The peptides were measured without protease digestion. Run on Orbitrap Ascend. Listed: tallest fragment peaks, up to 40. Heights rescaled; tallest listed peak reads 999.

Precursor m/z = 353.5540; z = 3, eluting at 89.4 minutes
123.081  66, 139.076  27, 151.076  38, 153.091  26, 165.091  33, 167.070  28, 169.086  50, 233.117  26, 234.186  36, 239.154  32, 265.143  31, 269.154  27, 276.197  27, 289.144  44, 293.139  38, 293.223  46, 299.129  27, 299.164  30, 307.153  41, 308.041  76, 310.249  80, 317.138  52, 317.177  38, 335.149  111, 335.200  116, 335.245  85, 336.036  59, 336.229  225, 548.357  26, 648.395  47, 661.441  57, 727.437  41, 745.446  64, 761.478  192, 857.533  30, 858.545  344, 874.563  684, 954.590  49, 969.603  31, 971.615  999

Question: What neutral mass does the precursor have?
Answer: Computed: 1057.640 Da. Method: (m/z − 1.00728) × 3.

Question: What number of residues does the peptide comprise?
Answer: Length: 9 residues.

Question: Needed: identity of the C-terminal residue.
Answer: L/I (leucine or isoleucine).

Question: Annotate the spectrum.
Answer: 548.357 = y4+, 661.441 = y5+, 874.563 = y7+, 971.615 = y8+, 857.533 = y7-NH3+, 954.590 = y8-NH3+, 727.437 = int PGRLFR

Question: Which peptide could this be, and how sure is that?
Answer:
1) SPGRLFRLL, 0.98

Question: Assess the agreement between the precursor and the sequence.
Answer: +0.5 ppm, based on a calculated m/z of 353.5538.

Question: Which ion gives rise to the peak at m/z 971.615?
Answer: m/z 971.615 is labelled y8+, which refers to the last 8 residues (PGRLFRLL), charge 1+.

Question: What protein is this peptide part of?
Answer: SUN domain-containing protein 2 (SUN2, Q9UH99), residues 172 to 180.